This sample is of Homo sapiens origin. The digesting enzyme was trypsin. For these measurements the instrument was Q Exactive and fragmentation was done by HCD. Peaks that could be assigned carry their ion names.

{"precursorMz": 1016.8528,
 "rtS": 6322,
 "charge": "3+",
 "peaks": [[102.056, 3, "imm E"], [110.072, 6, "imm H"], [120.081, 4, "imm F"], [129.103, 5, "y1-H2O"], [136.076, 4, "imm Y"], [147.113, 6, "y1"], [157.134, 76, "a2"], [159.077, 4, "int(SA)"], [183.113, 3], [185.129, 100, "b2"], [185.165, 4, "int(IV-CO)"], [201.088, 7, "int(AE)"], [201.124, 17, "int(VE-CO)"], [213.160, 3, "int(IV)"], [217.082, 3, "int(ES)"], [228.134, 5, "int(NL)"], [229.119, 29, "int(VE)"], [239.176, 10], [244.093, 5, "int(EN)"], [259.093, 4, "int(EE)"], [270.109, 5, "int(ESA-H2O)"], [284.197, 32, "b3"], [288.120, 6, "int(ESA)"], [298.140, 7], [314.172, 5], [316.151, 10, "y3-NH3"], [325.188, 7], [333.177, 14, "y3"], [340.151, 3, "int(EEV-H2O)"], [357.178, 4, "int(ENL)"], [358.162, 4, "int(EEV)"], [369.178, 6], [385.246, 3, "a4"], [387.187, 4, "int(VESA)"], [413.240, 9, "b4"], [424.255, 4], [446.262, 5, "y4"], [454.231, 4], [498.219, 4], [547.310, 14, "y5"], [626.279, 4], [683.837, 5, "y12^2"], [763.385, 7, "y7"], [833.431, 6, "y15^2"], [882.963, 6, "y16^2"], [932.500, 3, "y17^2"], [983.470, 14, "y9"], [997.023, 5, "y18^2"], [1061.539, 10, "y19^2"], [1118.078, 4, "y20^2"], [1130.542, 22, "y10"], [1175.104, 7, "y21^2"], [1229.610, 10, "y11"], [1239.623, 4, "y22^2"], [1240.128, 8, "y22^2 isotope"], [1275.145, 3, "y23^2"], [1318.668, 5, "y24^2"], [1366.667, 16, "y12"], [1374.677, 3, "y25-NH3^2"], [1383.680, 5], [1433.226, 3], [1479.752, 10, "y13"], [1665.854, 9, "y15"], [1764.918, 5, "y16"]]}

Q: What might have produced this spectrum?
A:
1) AIVESAENLEEVVSVLHVFGYTDTLGEK [0.99]

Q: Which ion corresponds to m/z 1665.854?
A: The ion at m/z 1665.854 is y15, corresponding to the last 15 residues (SVLHVFGYTDTLGEK), charge 1+.